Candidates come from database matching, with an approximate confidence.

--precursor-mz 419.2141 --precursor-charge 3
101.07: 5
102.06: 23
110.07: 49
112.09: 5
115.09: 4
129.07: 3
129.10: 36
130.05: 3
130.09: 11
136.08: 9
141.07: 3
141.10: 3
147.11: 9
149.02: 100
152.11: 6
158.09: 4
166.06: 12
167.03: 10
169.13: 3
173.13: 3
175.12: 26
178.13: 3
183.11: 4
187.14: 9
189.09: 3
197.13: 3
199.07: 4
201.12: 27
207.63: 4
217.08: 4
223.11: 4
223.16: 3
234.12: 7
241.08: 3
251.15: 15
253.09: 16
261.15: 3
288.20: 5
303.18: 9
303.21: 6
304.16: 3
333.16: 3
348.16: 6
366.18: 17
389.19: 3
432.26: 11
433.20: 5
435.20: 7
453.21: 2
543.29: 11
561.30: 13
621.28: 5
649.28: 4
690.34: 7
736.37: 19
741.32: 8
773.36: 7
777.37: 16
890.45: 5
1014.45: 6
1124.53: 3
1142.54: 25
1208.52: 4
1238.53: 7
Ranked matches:
#1 IHDISEEERK (0.99)
Mods: none
Share of listed intensity explained: 44%
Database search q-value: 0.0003
Taxon: Homo sapiens
Measured neutral mass: 1254.620 Da
Order taken from the database: none
What each peak is:
| m/z | ion |
|---|---|
| 102.06 | immonium E |
| 110.07 | immonium H |
| 112.09 | immonium R-NH3 |
| 129.10 | y1-H2O |
| 130.09 | y1-NH3 |
| 147.11 | y1 |
| 152.11 | y2++ |
| 207.63 | y3-H2O++ |
| 223.16 | a2 |
| 251.15 | b2 |
| 303.21 | y2 |
| 348.16 | b3-H2O |
| 366.18 | b3 |
| 389.19 | y6++ |
| 432.26 | y3 |
| 453.21 | int HDIS |
| 543.29 | y4-H2O |
| 561.30 | y4 |
| 690.34 | y5 |
| 777.37 | y6 |
| 890.45 | y7 |
| 1124.53 | y9-H2O |
| 1142.54 | y9 |

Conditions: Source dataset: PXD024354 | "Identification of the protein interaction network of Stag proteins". The analysed material came from Homo sapiens. The sample: strain: HCT116 RAD21-mAID-mClover OsTIR1; material: chromatin-bound protein immunoprecipitate. The digestion used trypsin. Mass spectrometer: Q Exactive. Fragment m/z values are singly charged equivalents where a charge could be assigned, and as recorded otherwise.